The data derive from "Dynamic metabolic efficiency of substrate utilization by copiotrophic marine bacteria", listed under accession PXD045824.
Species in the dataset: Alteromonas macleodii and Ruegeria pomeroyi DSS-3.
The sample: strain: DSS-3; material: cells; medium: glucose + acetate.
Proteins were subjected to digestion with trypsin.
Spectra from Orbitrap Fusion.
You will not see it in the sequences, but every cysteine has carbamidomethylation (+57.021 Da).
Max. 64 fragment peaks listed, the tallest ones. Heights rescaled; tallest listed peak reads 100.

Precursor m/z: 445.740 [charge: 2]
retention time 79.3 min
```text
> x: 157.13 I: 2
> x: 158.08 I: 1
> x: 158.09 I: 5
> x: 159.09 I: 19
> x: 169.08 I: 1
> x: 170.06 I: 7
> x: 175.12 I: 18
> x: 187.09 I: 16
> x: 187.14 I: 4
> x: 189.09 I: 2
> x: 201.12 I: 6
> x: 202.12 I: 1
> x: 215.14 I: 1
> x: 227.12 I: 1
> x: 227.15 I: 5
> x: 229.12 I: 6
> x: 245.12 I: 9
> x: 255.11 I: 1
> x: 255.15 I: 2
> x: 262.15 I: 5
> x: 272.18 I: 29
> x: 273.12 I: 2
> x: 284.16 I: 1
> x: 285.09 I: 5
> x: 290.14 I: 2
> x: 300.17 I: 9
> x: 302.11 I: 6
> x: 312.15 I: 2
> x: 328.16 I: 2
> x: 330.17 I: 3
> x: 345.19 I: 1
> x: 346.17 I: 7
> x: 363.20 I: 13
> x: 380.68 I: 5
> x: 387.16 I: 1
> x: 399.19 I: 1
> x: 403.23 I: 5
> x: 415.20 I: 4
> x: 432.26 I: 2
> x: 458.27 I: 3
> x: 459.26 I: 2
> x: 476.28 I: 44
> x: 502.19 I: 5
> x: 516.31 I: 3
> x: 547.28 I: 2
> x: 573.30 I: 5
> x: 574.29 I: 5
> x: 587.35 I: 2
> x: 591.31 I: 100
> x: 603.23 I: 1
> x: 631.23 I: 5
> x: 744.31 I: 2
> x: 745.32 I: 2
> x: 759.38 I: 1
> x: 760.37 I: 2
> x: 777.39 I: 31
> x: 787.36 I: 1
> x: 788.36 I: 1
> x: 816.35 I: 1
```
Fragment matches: y1-NH3 158.09, Imm-W 159.09, y1 175.12, int(LT-CO) 187.14, int(TS) 189.09, int(DL-CO) 201.12, int(LT) 215.14, int(DL) 229.12, y2-NH3 245.12, y2 262.15, a2 272.18, b2 300.17, int(WD) 302.11, int(DLT-H2O) 312.15, int(DLT) 330.17, y3-H2O 345.19, y3-NH3 346.17, y3 363.20, y6-NH3++ 380.68, b3 415.20, y4-H2O 458.27, y4-NH3 459.26, y4 476.28, y5-H2O 573.30, y5-NH3 574.29, y5 591.31, y6-H2O 759.38, y6-NH3 760.37, y6 777.39
Best hit: LWDLTSR (confidence 0.99)
Mods: none | Chemical formula: C40H63N11O12 | Calculated monoisotopic mass: 889.4658 Da | Explained intensity: 81% | Cleavages seen: 6 of 6 | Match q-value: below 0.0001 | Protein match: Argininosuccinate synthase (argG, Q5LWG3) | Position in protein: 150-156 | Neutral mass: 889.465 Da | Order not shown by the fragments: none
Probably mixed in: DRDDELAILDR (3+, m/z 444.22): y2 290.14, b3 387.16, y3 403.23, b4 502.19, y4 516.31, y5 587.35, b5 631.23, b6 744.31